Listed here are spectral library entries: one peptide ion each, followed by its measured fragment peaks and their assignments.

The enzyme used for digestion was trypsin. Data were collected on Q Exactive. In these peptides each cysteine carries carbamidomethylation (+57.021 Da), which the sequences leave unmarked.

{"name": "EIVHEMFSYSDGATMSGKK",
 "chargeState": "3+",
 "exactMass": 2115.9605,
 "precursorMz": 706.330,
 "MZ": [102.06, 104.05, 110.07, 119.05, 120.08, 129.07, 129.10, 136.08, 147.11, 160.08, 205.10, 215.09, 215.14, 223.11, 233.10, 273.16, 286.12, 332.23, 371.24, 419.26, 420.23, 479.26, 507.26, 550.30, 590.29, 608.31, 643.29, 651.35, 721.34, 739.35, 779.40, 822.38, 886.41, 894.43, 923.43, 955.43, 973.44, 981.47, 1109.49, 1180.52],
 "relInt": [7, 20, 22, 7, 28, 7, 35, 100, 13, 34, 19, 19, 10, 14, 12, 8, 9, 9, 8, 15, 7, 11, 18, 8, 9, 24, 12, 15, 8, 17, 16, 17, 14, 11, 13, 18, 8, 17, 13, 10],
 "ann": ["a1", "immonium M", "immonium H", "", "immonium F", "internal-GA", "y1-18", "immonium Y", "y1", "", "", "", "a2", "", "", "internal-SGK", "", "y3", "", "y4", "", "b4", "", "y5", "b5-18", "b5", "", "y6", "b6-18", "b6", "y8", "", "b7", "y9", "", "b8-18", "b8", "y10", "", ""]}
Conf.: 99%

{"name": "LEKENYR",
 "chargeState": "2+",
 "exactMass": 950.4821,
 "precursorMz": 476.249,
 "MZ": [102.06, 129.10, 136.08, 155.53, 159.08, 175.12, 185.05, 197.13, 215.14, 221.34, 240.13, 246.55, 338.18, 445.36, 452.22, 581.27, 709.37, 724.08, 821.39, 838.40, 855.18],
 "relInt": [15, 69, 10, 6, 9, 31, 11, 7, 46, 7, 9, 8, 13, 27, 33, 81, 100, 13, 12, 17, 12],
 "ann": ["immonium E", "", "immonium Y", "", "", "y1", "", "", "a2", "", "", "", "y2", "", "y3", "y4", "y5", "", "y6-17", "y6", ""]}
Conf.: 99%

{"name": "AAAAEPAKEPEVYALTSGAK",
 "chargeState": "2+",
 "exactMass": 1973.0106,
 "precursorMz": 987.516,
 "MZ": [110.07, 115.09, 129.10, 130.09, 136.08, 143.08, 147.11, 169.10, 200.14, 201.09, 214.12, 227.10, 240.13, 257.16, 260.20, 272.12, 275.17, 285.16, 292.13, 297.19, 298.14, 343.16, 362.20, 386.20, 408.22, 414.20, 426.24, 442.92, 463.25, 567.32, 576.34, 607.38, 647.37, 656.33, 810.44, 1135.60, 1264.64, 1474.74, 1560.81, 1975.01],
 "relInt": [13, 18, 93, 21, 33, 46, 41, 35, 21, 17, 84, 17, 19, 17, 17, 22, 15, 29, 11, 44, 10, 13, 18, 10, 11, 11, 35, 11, 28, 11, 13, 38, 12, 11, 14, 100, 19, 14, 33, 40],
 "ann": ["", "a2", "y1-18", "y1-17", "immonium Y", "b2", "y1", "internal-PA", "y2-18", "internal-AE", "b3", "internal-EP", "", "y3-18", "", "internal-AAE", "y3", "b4", "", "internal-PAK", "internal-AEP", "internal-AAAE", "y4", "a5", "", "b5", "internal-EPAK", "", "y5", "", "y6", "", "y7", "", "y8", "y11", "y12", "", "", ""]}
Conf.: 99%